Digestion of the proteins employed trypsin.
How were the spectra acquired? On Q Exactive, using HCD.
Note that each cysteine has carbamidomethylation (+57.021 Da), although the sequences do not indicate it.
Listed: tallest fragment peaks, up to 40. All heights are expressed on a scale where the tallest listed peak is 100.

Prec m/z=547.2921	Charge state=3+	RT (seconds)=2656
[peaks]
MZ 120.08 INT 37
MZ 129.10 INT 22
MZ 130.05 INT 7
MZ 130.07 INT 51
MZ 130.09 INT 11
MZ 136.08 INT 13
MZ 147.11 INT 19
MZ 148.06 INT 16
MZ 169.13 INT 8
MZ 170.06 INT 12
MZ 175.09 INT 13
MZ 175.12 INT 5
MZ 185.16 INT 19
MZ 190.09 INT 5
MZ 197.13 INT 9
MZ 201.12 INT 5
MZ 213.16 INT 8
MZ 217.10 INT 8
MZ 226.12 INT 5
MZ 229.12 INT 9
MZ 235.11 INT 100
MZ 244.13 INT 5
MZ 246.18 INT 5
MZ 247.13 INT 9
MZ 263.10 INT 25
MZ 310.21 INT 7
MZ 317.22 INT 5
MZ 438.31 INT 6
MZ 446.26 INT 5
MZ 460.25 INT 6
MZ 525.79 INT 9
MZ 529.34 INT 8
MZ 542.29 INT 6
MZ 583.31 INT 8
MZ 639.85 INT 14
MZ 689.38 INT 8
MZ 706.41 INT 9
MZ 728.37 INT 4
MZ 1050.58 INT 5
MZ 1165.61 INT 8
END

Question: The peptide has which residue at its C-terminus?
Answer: Lysine, written K.

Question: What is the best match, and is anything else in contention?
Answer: DFVLDTDKFIEAVK
Conf.: confident, 99%

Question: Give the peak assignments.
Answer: {"235.11": "a2", "120.08": "Imm-F", "263.10": "b2", "129.10": "y1-H2O", "147.11": "y1", "185.16": "internal VL-CO", "639.85": "y11^2", "130.09": "y1-NH3", "525.79": "y9^2", "706.41": "y6", "229.12": "internal LD", "583.31": "y10^2", "213.16": "internal VL", "689.38": "y12^2", "1165.61": "y10", "446.26": "y4", "1050.58": "y9", "201.12": "internal LD-CO", "244.13": "internal DK", "246.18": "y2", "317.22": "y3"}

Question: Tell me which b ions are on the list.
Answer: b2.